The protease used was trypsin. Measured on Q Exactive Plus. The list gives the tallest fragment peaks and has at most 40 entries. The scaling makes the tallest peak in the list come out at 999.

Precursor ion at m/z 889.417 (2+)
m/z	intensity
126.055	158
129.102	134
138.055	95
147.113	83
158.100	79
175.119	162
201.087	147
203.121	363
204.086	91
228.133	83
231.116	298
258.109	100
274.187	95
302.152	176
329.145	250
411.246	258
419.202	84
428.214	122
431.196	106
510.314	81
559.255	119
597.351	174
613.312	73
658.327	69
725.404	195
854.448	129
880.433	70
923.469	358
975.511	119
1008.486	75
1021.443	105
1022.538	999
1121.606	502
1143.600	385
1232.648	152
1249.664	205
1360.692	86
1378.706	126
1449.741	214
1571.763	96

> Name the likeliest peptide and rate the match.
MVAEQVVS(ph)EQSVHVR - near certain

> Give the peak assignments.
y1	175.119
AE internal	201.087
a2	203.121
QV internal	228.133
b2	231.116
EQ internal	258.109
y2	274.187
b3	302.152
AEQ internal	329.145
y3	411.246
VAEQ internal	428.214
b4	431.196
y4	510.314
b5	559.255
y5	597.351
b6	658.327
y6	725.404
y7	854.448
y8-H3PO4	923.469
y8	1021.443
y9-H3PO4	1022.538
y10-H3PO4	1121.606
y11-H3PO4	1249.664
y12-H3PO4	1378.706
y13-H3PO4	1449.741

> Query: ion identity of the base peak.
mz=1022.538; ion=y9-H3PO4; description=the last 9 residues (VSEQSVHVR), charge 1+ after loss of phosphoric acid

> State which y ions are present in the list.
y1, y2, y3, y4, y5, y6, y7 and y8.

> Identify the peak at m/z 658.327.
The signal at m/z 658.327 corresponds to b6, namely the first 6 residues (MVAEQV), charge 1+.

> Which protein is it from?
Calcium binding tyrosine phosphorylation regulated (CABYR, A0AC11CQT3), residues 233 to 247.